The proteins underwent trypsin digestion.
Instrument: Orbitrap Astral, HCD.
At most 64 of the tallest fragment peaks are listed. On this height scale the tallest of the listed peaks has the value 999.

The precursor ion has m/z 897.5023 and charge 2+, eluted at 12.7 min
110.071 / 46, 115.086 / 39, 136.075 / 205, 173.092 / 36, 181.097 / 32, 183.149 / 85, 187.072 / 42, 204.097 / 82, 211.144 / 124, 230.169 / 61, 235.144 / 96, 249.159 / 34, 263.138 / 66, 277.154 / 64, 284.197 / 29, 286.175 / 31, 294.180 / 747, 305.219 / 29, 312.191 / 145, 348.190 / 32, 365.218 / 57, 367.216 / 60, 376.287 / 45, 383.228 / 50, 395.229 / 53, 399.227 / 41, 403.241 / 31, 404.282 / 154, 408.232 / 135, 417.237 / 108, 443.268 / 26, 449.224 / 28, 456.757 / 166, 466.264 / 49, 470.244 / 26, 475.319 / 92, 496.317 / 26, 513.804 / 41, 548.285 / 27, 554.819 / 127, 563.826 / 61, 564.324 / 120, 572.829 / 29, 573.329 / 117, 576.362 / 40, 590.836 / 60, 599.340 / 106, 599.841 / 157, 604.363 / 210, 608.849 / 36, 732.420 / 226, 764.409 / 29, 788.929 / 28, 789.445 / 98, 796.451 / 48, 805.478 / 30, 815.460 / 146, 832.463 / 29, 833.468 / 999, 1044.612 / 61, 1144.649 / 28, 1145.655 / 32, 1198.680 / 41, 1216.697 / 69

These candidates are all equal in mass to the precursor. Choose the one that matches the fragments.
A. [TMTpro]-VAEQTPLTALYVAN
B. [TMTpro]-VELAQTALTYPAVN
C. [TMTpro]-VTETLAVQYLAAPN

A = [TMTpro]-VAEQTPLTALYVAN. Per candidate, the matched b and y ions number 7 for A, 1 for B and 1 for C.

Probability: 0.99
What each peak is: 136.08 immonium Y | 187.07 y2-NH3 | 204.10 y2 | 286.18 int LTA | 294.18 int TPL-H2O | 312.19 int TPL | 348.19 int ALY | 376.29 a1 | 383.23 int PLTA | 404.28 b1 | 475.32 b2 | 576.36 a3 | 604.36 b3 | 732.42 b4 | 815.46 b5-H2O | 833.47 b5 | 1144.65 b8 | 1145.66 b8 M+1